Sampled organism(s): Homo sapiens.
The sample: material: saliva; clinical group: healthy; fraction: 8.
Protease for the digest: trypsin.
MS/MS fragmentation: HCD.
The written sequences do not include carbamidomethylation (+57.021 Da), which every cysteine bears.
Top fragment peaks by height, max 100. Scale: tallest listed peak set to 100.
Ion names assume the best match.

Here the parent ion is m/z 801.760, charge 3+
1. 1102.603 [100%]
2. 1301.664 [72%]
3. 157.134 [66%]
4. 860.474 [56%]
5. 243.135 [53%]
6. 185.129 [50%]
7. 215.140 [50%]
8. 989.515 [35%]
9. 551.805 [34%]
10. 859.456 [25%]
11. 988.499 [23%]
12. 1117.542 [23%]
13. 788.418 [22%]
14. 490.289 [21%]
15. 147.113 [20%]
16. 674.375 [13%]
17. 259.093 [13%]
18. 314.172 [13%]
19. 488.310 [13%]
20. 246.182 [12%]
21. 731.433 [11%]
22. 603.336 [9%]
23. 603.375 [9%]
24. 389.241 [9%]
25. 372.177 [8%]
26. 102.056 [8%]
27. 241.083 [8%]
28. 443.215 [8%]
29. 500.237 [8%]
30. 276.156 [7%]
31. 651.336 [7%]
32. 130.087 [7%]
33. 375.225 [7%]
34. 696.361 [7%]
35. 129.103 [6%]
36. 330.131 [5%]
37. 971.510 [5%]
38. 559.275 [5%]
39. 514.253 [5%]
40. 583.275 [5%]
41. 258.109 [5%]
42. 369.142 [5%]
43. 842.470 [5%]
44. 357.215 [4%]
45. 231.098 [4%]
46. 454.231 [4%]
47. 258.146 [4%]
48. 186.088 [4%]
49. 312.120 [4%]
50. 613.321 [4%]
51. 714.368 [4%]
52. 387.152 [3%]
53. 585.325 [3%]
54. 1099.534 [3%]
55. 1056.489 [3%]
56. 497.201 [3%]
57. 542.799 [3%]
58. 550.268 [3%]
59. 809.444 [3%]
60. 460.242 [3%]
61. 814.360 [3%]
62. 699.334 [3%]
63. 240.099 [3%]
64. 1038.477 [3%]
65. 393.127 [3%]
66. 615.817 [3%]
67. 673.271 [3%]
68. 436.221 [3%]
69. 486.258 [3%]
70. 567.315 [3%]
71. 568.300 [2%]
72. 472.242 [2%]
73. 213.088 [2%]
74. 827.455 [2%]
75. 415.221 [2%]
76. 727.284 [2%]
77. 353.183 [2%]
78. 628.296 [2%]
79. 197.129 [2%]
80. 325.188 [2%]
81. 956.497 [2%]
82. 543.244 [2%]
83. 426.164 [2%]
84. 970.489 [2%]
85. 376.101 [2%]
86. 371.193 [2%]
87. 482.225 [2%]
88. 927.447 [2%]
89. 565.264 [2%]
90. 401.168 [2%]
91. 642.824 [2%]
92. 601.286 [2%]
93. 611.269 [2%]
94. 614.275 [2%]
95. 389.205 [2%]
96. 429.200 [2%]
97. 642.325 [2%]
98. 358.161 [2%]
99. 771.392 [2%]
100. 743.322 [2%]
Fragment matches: y1 (147.113); y2 (246.182); y3 (375.225); y4 (488.310); y5 (603.336); y6 (674.375); y7 (788.418); y8 (859.456); y9 (988.499); y10 (1117.542); y10²⁺ (559.275); y11²⁺ (615.817); y12 (1301.664); y12²⁺ (651.336); b3 (314.172); y1-H2O (129.103); y1-NH3 (130.087); y3-H2O (357.215); y5-H2O (585.325); y7-NH3 (771.392); y9-H2O (970.489); y10-H2O (1099.534); y10-H2O²⁺ (550.268); y12-H2O²⁺ (642.325); y12-NH3²⁺ (642.824); int(EEA-H2O) (312.120); int(EEA) (330.131); int(DLE) (358.161); int(LEE) (372.177); int(ADLE) (429.200); int(ALEE) (443.215); immonium E (102.056)
Suggested sequence: [Acetyl]-LASYLEKVRALEEANADLEVK
Conf.: 90%
Molecular formula: C106H175N27O36
Calculated monoisotopic mass: 2402.2693 Da
Share of listed intensity explained: 33%
Cleavages seen: 13 of 20
From protein: Keratin, type I cytoskeletal 13 (KRT13, P13646)
Protein's organism: Homo sapiens
Precursor neutral mass: 2402.258 Da